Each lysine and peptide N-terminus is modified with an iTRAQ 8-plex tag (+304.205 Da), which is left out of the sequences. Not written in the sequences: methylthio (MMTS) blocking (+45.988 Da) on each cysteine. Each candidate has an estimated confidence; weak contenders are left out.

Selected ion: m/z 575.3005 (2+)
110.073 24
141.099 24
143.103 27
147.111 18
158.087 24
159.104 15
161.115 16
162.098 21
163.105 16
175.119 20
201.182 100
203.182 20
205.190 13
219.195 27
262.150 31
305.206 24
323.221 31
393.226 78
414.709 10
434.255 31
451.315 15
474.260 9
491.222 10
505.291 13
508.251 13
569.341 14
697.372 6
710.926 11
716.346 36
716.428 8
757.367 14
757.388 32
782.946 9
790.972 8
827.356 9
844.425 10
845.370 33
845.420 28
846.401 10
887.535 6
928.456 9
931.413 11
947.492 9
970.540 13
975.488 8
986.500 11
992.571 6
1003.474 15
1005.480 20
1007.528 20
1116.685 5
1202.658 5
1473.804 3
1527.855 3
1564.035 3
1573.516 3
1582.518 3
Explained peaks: 175.119 y1 +R, 393.226 y3 +AF, 508.251 y4 +D, 716.346 y6 +AH, 434.255 b1 +E, 505.291 b2 +A, 757.388 b4 +HD, 414.709 b5^2 +A, 975.488 b6 +F, 491.222 y4-NH3, 947.492 a6, 110.073 imm. H
First choice: EAHDAFR - 0.98
Modified residues: only the fixed ones
Chemical formula: C43[13C]7H76N15[15N]O15
Intensity explained: 28%
Backbone bonds with an ion: 6 of 6
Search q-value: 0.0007
From protein: Spectrin alpha chain, non-erythrocytic 1 (SPTAN1, Q13813)
Protein positions: 2131-2137

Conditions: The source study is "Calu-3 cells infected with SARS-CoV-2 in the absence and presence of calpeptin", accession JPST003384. Sample organism: Homo sapiens. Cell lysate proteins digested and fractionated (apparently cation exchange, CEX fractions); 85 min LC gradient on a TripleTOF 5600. Sample conditions: strain: Calu-3; material: cells. Cleaved with trypsin. MS instrument: TripleTOF 5600.